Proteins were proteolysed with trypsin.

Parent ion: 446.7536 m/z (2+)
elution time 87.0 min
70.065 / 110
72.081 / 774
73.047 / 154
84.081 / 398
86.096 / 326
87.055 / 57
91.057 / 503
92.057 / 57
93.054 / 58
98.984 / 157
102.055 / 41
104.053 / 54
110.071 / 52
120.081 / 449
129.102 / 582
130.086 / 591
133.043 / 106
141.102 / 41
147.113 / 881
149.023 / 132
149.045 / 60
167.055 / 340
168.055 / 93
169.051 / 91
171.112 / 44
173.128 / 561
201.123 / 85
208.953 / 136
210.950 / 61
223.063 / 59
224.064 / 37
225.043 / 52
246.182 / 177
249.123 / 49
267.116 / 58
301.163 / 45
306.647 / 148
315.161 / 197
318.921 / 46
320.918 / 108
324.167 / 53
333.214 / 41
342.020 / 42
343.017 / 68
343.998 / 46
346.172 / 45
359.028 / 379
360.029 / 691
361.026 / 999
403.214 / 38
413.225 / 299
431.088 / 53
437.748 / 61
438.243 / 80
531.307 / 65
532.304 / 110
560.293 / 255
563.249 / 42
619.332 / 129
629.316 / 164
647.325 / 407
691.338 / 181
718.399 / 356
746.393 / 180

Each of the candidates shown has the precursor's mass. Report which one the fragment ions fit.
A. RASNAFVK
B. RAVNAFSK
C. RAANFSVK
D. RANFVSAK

It is C, RAANFSVK. The b and y ions that match come to 5 for A, 2 for B, 8 for C and 2 for D.

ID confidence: 95%
Peak labels:
147.113	y1
246.182	y2
333.214	y3
413.225	b4
560.293	b5
647.325	b6
324.167	b6++
746.393	b7
129.102	y1-H2O
130.086	y1-NH3
629.316	b6-H2O
315.161	b6-H2O++
619.332	a6
718.399	a7
437.748	precursor-H2O++
438.243	precursor-NH3++
72.081	immonium V
84.081	immonium K-NH3
87.055	immonium N
120.081	immonium F